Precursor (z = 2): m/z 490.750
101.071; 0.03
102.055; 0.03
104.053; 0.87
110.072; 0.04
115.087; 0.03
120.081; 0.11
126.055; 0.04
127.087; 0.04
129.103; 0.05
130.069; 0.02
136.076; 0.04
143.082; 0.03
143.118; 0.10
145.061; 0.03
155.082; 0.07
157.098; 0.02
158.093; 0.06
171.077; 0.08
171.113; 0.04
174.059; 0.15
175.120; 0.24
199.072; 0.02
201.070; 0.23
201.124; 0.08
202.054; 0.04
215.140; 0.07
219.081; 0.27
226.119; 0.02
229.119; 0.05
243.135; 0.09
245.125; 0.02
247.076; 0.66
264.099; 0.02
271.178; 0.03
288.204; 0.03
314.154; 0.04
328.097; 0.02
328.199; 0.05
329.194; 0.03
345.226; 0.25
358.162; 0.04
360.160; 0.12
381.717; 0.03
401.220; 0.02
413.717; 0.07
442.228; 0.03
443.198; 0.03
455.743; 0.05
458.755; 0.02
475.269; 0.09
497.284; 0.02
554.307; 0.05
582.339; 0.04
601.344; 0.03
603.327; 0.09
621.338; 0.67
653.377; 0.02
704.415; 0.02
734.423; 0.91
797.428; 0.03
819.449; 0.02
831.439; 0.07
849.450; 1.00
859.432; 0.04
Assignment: MDLEFGIR, secure, 99%
Modifications: none | Elemental formula: C43H69N11O13S | Measured neutral mass: 979.485 Da | Cleavage: one end was not made by the enzyme | Order not fixed by the main ion series: E4-F5
What each peak is: 102.06 (Imm-E), 104.05 (Imm-M), 120.08 (Imm-F), 143.12 (int GI-CO), 158.09 (y1-NH3), 171.11 (int GI), 175.12 (y1), 201.12 (int DL-CO), 215.14 (int LE-CO), 219.08 (a2), 229.12 (int DL), 243.14 (int LE), 247.08 (b2), 271.18 (y2-NH3), 288.20 (y2), 328.20 (y3-NH3), 345.23 (y3), 358.16 (int DLE), 360.16 (b3), 475.27 (y4-NH3), 603.33 (y5-H2O), 621.34 (y5), 734.42 (y6), 831.44 (y7-H2O), 849.45 (y7)

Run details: Sample details: organism: Panthera leo; material: bone; setting: modern museum specimen; extract: ammonium bicarbonate extraction, trypsin digestion. Enzyme: trypsin. MS/MS on Orbitrap Exploris 480, fragmentation by HCD.